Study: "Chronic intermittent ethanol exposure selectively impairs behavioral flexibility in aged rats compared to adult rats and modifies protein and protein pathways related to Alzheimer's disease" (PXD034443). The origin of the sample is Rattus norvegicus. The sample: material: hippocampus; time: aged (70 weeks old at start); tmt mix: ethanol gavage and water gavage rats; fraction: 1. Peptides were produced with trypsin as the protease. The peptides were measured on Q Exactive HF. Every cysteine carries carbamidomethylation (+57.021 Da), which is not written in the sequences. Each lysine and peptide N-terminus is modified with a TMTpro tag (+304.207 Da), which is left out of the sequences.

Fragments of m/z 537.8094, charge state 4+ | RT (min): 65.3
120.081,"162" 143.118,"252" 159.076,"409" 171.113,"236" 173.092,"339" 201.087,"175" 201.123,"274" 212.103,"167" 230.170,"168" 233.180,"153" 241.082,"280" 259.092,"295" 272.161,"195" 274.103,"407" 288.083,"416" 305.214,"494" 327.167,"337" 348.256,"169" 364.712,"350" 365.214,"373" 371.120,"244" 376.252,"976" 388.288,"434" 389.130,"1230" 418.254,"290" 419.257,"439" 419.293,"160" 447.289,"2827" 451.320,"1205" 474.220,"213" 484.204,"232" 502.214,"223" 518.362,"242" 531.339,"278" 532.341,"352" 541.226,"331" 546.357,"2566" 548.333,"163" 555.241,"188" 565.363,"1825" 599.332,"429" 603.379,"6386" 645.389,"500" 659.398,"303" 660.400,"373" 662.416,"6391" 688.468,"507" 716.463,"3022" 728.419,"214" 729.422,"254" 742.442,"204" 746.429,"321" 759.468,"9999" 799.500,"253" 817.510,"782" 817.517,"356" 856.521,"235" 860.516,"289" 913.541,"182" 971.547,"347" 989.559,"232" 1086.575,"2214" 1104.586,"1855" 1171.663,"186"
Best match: AAVGLTGN[Deamidated]DIATPPNK
Assignment confidence: very strong
Molecular formula: C82[13C]14H160N20[15N]4O30
Calculated monoisotopic mass: 2147.2083 Da
Precursor mass error: +0.1 ppm
Explained intensity: 85%
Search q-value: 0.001
Organism: Rattus norvegicus
Measured neutral mass: 2147.208 Da
Residues the ladder does not order: G7-N8, I10-A11
Peaks accounted for: 143.118 -> int(AV-CO); 159.076 -> int(TG); 171.113 -> int(AV); 173.092 -> int(AT); 212.103 -> int(PN); 272.161 -> int(GLT); 274.103 -> int(TGN[Deamidated]); 288.083 -> int(GN[Deamidated]D); 305.214 -> intact tag; 348.256 -> a1; 376.252 -> b1; 389.130 -> int(TGN[Deamidated]D); 419.293 -> a2; 447.289 -> b2; 451.320 -> y1; 518.362 -> a3; 546.357 -> b3; 548.333 -> y2-NH3; 565.363 -> y2; 603.379 -> b4; 645.389 -> y3-NH3; 662.416 -> y3; 688.468 -> a5; 716.463 -> b5; 742.442 -> y4-NH3; 759.468 -> y4; 799.500 -> b6-H2O; 817.510 -> b6; 856.521 -> b7-H2O; 860.516 -> y5; 913.541 -> y6-H2O; 971.547 -> b8-H2O; 989.559 -> b8; 1086.575 -> b9-H2O; 1104.586 -> b9